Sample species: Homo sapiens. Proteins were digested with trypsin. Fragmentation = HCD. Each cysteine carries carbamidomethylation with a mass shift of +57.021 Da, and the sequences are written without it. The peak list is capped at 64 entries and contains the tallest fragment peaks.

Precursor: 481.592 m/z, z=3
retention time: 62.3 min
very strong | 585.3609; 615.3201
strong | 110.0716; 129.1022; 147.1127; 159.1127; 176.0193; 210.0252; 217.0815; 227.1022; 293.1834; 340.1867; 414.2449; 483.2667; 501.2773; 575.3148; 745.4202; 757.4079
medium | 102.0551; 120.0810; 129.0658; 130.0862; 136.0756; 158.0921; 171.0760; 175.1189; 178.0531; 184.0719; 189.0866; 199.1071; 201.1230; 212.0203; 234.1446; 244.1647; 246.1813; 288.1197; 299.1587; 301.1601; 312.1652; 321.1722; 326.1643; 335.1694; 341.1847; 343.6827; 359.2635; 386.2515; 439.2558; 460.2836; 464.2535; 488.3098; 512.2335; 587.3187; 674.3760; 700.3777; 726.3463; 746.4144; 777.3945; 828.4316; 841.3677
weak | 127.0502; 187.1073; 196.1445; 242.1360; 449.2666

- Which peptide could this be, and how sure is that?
  - RGSLSNAGDPEIVK (0.99)

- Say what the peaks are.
  102.0551 = imm E, 129.0658 = internal AG, 129.1022 = y1-H2O, 130.0862 = y1-NH3, 147.1127 = y1, 199.1071 = internal PE-CO, 201.1230 = internal SL, 227.1022 = internal PE, 242.1360 = b5-H2O^2, 246.1813 = y2, 293.1834 = y5^2, 299.1587 = b6-H2O^2, 301.1601 = b3, 335.1694 = b7-NH3^2, 340.1867 = internal PEI, 343.6827 = b7^2, 359.2635 = y3, 386.2515 = a4, 414.2449 = b4, 439.2558 = internal PEIV, 483.2667 = b5-H2O, 488.3098 = y4, 501.2773 = b5, 585.3609 = y5, 615.3201 = b6, 726.3463 = b8-NH3, 757.4079 = y7

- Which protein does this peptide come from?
  Nardilysin (NRDC, O43847), residues 92 to 105.

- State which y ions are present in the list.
  y1, y2, y3, y4, y5 and y7.